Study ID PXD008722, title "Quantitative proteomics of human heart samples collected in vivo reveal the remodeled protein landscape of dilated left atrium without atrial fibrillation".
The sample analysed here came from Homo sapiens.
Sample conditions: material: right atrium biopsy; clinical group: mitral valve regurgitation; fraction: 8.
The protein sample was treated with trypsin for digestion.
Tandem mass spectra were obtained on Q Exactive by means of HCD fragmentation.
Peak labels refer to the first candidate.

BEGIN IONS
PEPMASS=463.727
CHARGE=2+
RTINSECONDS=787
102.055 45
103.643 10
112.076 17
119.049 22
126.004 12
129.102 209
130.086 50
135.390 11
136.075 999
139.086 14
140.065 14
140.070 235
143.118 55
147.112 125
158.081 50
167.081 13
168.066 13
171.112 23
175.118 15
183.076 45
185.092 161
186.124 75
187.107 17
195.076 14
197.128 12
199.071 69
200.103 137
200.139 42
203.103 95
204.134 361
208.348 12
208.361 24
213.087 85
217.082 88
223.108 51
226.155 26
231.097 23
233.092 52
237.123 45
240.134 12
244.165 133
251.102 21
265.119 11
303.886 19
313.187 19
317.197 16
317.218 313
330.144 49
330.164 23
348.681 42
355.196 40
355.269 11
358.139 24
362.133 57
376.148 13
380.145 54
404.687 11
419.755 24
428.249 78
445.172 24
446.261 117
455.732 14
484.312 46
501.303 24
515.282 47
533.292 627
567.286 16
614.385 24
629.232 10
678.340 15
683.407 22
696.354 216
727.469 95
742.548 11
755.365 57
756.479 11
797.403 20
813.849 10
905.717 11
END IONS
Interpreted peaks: 147.11: y(1) +K, 204.13: y(2) +G, 317.22: y(3) +L, 446.26: y(4) +Q(deam), 533.29: y(5) +S, 696.35: y(6) +Y, 348.68: y(6)^2, 797.40: y(7) +T, 231.10: b(2) +ET, 129.10: y(1)-H2O, 130.09: y(1)-NH3, 186.12: y(2)-H2O, 187.11: y(2)-NH3, 428.25: y(4)-H2O, 515.28: y(5)-H2O, 678.34: y(6)-H2O, 213.09: b(2)-H2O, 376.15: b(3)-H2O, 102.06: a(1), 203.10: a(2), 143.12: int. LG-CO, 171.11: int. LG, 199.07: int. SQ(deam)-H2O, 217.08: int. SQ(deam), 223.11: int. YS-CO, 233.09: int. YS-H2O, 237.12: int. TY-CO, 251.10: int. YS, 265.12: int. TY, 330.16: int. SQ(deam)L, 362.13: int. YSQ(deam)-H2O, 380.15: int. YSQ(deam), 136.08: imm(Y)
Interpretation: ETYSQ(deam)LGK (prob. 0.99)
PTMs: deamidation on Q5; Calculated monoisotopic mass: 925.4393 Da; Intensity explained: 72%; Bond coverage: 7 of 7; Protein match: Myosin regulatory light chain 2, atrial isoform (MYL7, Q01449); Location: 59-66; Order not fixed by the main ion series: none